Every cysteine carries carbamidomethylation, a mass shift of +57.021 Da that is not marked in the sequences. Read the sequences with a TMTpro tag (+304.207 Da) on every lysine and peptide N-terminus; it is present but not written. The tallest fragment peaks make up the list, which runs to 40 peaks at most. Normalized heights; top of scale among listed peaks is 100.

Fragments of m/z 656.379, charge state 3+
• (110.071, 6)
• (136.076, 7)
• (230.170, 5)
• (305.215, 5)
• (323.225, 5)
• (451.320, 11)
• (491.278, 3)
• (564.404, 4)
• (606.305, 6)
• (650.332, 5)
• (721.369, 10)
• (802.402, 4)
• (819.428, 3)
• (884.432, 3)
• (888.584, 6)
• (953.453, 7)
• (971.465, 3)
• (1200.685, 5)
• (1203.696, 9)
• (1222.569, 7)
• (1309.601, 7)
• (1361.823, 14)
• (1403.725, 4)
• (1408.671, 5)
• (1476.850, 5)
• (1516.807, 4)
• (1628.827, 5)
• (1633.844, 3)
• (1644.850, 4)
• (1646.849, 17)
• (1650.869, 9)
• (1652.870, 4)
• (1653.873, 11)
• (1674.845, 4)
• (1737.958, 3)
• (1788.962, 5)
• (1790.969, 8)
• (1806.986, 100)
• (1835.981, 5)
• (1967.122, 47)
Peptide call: ADDGRP[+15.9949]FPQVIK 0.70; another sequence or form 0.30
Measured neutral mass: 1966.115 Da
What each peak is: prec (1967.122), y9 (1361.823), y1 (451.320), b3 (606.305), y5 (888.584), y10 (1476.850), whole tag (305.215), b5-NH3 (802.402), b11 (1516.807), y2 (564.404), b10 (1403.725), b5 (819.428), b2 (491.278)

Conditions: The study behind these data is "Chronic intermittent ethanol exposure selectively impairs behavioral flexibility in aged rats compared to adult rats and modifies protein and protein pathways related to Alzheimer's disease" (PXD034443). The origin of the sample is Rattus norvegicus. Recorded for this sample: material: hippocampus; time: aged (70 weeks old at start); tmt mix: ethanol gavage and water gavage rats; fraction: 3. Proteins were cut into peptides with trypsin. Data acquired on Q Exactive HF.